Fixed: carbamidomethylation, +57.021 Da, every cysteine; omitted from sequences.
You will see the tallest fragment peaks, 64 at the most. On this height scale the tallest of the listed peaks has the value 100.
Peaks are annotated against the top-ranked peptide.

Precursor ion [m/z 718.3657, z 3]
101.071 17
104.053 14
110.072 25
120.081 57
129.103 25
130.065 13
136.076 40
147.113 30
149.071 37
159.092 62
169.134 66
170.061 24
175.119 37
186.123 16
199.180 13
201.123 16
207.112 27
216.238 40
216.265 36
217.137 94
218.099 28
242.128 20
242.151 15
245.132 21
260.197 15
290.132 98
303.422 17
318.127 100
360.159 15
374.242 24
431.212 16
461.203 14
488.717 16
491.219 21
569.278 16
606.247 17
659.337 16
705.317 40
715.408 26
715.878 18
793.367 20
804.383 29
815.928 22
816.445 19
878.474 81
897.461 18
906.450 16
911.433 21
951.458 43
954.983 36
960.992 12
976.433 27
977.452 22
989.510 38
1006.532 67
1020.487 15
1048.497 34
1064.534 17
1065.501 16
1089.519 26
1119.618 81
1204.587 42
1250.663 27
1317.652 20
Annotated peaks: 217.137 a2+, 1006.532 b9+, 1204.587 y10+, 136.076 Imm-Y, 175.119 y1+, 954.983 y16++, 1048.497 y8+, 110.072 Imm-H, 815.928 y14++, 245.132 b2+, 911.433 y7+, 1317.652 y11+, 715.878 y12++, 897.461 y15++, 101.071 Imm-Q, 569.278 y4+, 659.337 y11++, 360.159 b3+, 104.053 Imm-M
Suggested sequence: IMDYSLLLGVHNIDQHER, probability 0.99
Mods: none
Chemical formula: C94H149N27O29S
Monoisotopic mass: 2152.0735 Da
Bond coverage: 11 of 17
Source protein: Phosphatidylinositol 4-phosphate 5-kinase type-1 gamma (PIP5K1C, O60331)
Taxon: Homo sapiens
Probably mixed in: WMIQYNNLNLK/2 at m/z 718.87, with 147.113 y1+, 260.197 y2+, 318.127 b2+, 374.242 y3+, 431.212 b3+, 715.408 y6+, 878.474 y7+, 1119.618 y9+, 1250.663 y10+

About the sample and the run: This sample is of Homo sapiens origin. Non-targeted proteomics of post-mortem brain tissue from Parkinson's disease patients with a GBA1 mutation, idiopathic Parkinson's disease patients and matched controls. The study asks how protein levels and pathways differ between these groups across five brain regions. Experimental condition: material: brain tissue; clinical group: idiopathic Parkinson's disease. Enzyme used for proteolysis: trypsin. Instrument: Q Exactive HF (fragmentation by HCD).